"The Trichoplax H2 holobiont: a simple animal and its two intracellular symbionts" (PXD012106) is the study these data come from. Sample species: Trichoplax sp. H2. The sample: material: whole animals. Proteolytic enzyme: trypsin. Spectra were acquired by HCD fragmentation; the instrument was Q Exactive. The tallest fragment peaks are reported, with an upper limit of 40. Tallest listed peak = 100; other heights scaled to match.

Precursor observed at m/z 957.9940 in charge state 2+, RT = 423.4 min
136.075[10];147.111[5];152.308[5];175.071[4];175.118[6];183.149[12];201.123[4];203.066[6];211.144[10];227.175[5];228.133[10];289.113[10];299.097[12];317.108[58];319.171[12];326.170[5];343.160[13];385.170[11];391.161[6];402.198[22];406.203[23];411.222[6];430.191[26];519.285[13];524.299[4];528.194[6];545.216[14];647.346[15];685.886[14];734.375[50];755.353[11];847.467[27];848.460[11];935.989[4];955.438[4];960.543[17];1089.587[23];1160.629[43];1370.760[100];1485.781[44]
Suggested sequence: DSNIDPIAELLSQLSGSR - 99%
Modified residues: none | Formula: C80H135N23O31 | Calculated mass: 1913.9694 Da | Precursor error: +2.1 ppm | Share of listed intensity explained: 92% | Bond coverage: 14 of 17 | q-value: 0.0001 | From protein: Uncharacterized protein (TRIADDRAFT_58618, B3S371)
Peak identities: a2 at 175.071, y1 at 175.118, internal PI-CO at 183.149, internal LS at 201.123, b2 at 203.066, internal PI at 211.144, internal LL at 227.175, internal NI at 228.133, a3 at 289.113, b3-H2O at 299.097, b3 at 317.108, y3 at 319.171, internal IDP at 326.170, internal NID at 343.160, a4 at 402.198, y4 at 406.203, internal PIAE at 411.222, b4 at 430.191, y5 at 519.285, b5-NH3 at 528.194, b5 at 545.216, y6 at 647.346, y13++ at 685.886, y7 at 734.375, b7 at 755.353, y8 at 847.467, b9 at 955.438, y9 at 960.543, y10 at 1089.587, y11 at 1160.629, y13 at 1370.760, y14 at 1485.781